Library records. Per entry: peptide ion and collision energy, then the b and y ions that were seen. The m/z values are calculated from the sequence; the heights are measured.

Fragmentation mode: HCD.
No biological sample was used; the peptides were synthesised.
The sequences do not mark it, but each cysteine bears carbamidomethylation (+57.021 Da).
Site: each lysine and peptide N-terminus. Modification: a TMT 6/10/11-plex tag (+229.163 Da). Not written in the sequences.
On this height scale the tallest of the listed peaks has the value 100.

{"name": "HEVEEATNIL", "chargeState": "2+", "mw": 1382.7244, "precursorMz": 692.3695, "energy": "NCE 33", "mz": [132.102,245.186,359.229,367.229,427.216,462.735,496.272,513.259,570.280,595.340,626.822,724.383,853.425,924.462,1025.510,1139.553], "intensity": [3,11,1,8,94,100,14,42,42,27,39,31,28,34,20,38], "ann": ["y1","y2","y3","b1","b5^2+","b6^2+","b2","b7^2+","b8^2+","b3","b9^2+","b4","b5","b6","b7","b8"]}

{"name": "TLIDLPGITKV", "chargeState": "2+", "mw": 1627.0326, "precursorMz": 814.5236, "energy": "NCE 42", "mz": [331.218,422.279,444.302,475.344,557.386,576.392,672.413,689.476,746.497,785.497,843.550,882.550,939.571,956.634,1052.655,1071.661,1184.745], "intensity": [59,1,51,17,17,24,100,5,6,16,38,1,4,9,2,4,2], "ann": ["b1","y6^2+","b2","y2","b3","y3","b4","y4","y5","b5","y6","b6","b7","y7","b8","y8","y9"]}

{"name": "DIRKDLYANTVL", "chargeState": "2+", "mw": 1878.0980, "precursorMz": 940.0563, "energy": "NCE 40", "mz": [132.102,231.170,345.197,458.281,600.379,614.382,681.911,711.419,717.429,767.961,774.451,824.975,1086.667,1362.815,1534.915], "intensity": [8,16,65,18,35,22,57,10,24,22,100,18,12,10,10], "ann": ["y1","y2","b1","b2","b6^2+","b3","b7^2+","y10^2+","b8^2+","y11^2+","b9^2+","b10^2+","b5","b7","y11"]}

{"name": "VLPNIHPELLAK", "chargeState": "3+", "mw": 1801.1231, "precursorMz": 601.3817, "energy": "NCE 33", "mz": [329.239,376.276,442.323,447.313,450.292,452.284,500.811,518.821,539.375,560.397,565.332,621.874,653.418,673.481,678.416,680.911,713.935,766.502,802.524,899.576,903.561], "intensity": [8,35,21,41,45,48,4,14,2,32,21,17,40,29,10,5,3,81,12,100,35], "ann": ["b1","y1","b2","y2","y6^2+","b6^2+","b7^2+","y7^2+","b3","y3","b8^2+","b9^2+","b4","y4","b10^2+","y10^2+","b11^2+","b5","y5","y6","b6"]}

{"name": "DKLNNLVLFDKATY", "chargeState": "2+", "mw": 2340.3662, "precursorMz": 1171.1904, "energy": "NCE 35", "mz": [345.197,702.455,711.424,815.539,815.982,826.451,929.582,973.519,994.611,999.095,1030.130,1043.625,1080.653,1086.603,1156.709,1185.672,1255.777,1298.756,1368.861,1515.930,1630.957], "intensity": [22,28,100,17,17,17,17,22,72,56,39,28,22,33,39,6,33,11,11,11,44], "ann": ["b1","b2","y4","b3","b10^2+","y5","b4","y6","b11^2+","y13^2+","b12^2+","b5","b13^2+","y7","b6","y8","b7","y9","b8","b9","b10"]}

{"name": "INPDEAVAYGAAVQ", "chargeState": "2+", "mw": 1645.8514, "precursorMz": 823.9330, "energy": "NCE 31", "mz": [147.076,246.145,317.182,343.254,388.219,445.241,457.297,608.304,669.377,798.419,869.457,968.525,1039.562,1202.625,1259.647,1330.684,1401.721,1500.790], "intensity": [72,53,7,7,2,3,22,3,17,28,100,77,98,17,13,17,15,2], "ann": ["y1","y2","y3","b1","y4","y5","b2","y6","b4","b5","b6","b7","b8","b9","b10","b11","b12","b13"]}

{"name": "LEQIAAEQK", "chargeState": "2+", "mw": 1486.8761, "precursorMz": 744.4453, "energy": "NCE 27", "mz": [343.254,376.276,472.297,504.334,600.355,633.377,704.414,713.440,775.451,784.477,855.514,888.535,984.556,1016.594,1112.615,1145.636], "intensity": [45,51,79,66,55,31,58,82,100,44,25,27,41,43,12,41], "ann": ["b1","y1","b2","y2","b3","y3","y4","b4","y5","b5","b6","y6","b7","y7","b8","y8"]}

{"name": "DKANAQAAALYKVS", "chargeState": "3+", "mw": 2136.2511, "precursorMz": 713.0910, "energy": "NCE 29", "mz": [205.118,345.197,351.731,387.250,419.765,444.271,479.790,543.819,562.376,579.338,614.856,650.375,706.917,725.440,788.448,838.524,887.535,897.038,909.561,958.572,980.598,1051.635,1086.631,1157.668,1179.693,1228.705,1250.731,1299.742,1412.826], "intensity": [2,12,5,5,1,23,27,97,23,94,97,100,47,38,8,18,2,6,18,3,14,10,2,2,3,2,1,2,1], "ann": ["y2","b1","b2^2+","b3^2+","y5^2+","b4^2+","b5^2+","b6^2+","y3","b7^2+","b8^2+","b9^2+","b10^2+","y4","b11^2+","y5","b4","y13^2+","y6","b5","y7","y8","b6","b7","y9","b8","y10","b9","b10"]}

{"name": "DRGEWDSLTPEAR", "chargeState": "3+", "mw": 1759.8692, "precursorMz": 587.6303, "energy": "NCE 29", "mz": [175.119,236.629,246.156,344.185,472.251,494.738,538.254,573.299,594.796,645.320,686.383,708.847,758.367,773.415,793.886,888.442,1074.521], "intensity": [11,3,59,9,13,73,9,17,11,29,6,4,100,29,10,4,3], "ann": ["y1","y4^2+","y2","b4^2+","y4","b6^2+","b7^2+","y5","b8^2+","b9^2+","y6","y12^2+","b11^2+","y7","b12^2+","y8","y9"]}

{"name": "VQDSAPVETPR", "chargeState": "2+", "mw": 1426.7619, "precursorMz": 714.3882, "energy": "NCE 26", "mz": [175.119,272.172,329.239,373.219,457.297,502.262,572.324,659.356,698.383,730.393,769.420,856.452,926.514,971.479,1055.557,1099.538,1156.605,1253.657], "intensity": [11,9,32,50,9,3,100,9,17,31,9,99,8,14,47,32,19,2], "ann": ["y1","y2","b1","y3","b2","y4","b3","b4","y6","b5","y7","y8","b7","y9","b8","y10","b9","b10"]}

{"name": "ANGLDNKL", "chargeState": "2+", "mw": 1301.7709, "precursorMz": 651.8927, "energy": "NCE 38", "mz": [301.207,415.250,472.272,489.360,585.356,586.345,603.403,700.383,718.430,814.426,888.535,1002.578], "intensity": [54,26,18,20,24,37,99,100,36,20,24,33], "ann": ["b1","b2","b3","y2","b4","b7^2+","y3","b5","y4","b6","y6","y7"]}

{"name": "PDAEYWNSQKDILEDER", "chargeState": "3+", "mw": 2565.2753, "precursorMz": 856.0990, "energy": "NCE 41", "mz": [175.119,304.162,419.188,442.250,513.287,548.231,642.330,661.315,774.399,805.393,881.452,889.426,896.949,962.984,991.472,1105.515,1132.068,1320.606], "intensity": [37,100,8,36,9,3,31,5,21,21,2,6,13,2,3,4,3,2], "ann": ["y1","y2","y3","b2","b3","y4","b4","y5","y6","b5","y12^2+","y7","b11^2+","y13^2+","b6","b7","b15^2+","b9"]}

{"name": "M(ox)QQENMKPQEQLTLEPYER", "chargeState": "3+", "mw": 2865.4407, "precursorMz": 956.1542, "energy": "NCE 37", "mz": [175.119,304.162,377.206,454.230,467.225,505.264,564.278,633.323,682.857,693.320,751.878,762.365,795.413,806.404,859.934,876.408,907.452,923.963,930.507,980.505,996.027,1007.449,1020.536,1031.029,1053.049,1087.571,1117.570,1148.595,1152.092,1181.599,1245.628,1277.637,1346.672,1405.696,1502.749], "intensity": [44,5,6,2,3,1,100,2,14,12,2,2,3,13,4,3,21,7,10,2,4,2,14,2,7,3,6,18,2,4,5,10,2,5,53], "ann": ["y1","y2","b1","y7^2+","y3","b2","y4","b3","b7^2+","y5","y12^2+","b4","b9^2+","y6","b10^2+","b5","y7","b11^2+","y13^2+","b12^2+","y14^2+","b6","y8","b13^2+","y15^2+","b14^2+","y16^2+","y9","b15^2+","y17^2+","y18^2+","y10","b18^2+","y11","y12"]}

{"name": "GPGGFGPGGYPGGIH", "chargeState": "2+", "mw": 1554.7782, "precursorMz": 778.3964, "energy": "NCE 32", "mz": [156.077,269.161,287.192,326.182,383.204,480.257,498.287,643.320,645.356,702.377,854.416,913.473,1076.536,1230.610,1287.632,1400.716], "intensity": [100,8,4,6,3,53,3,5,12,16,4,23,58,5,16,24], "ann": ["y1","y2","b1","y3","y4","y5","b4","y6","b5","b6","y9","b9","b10","b12","b13","b14"]}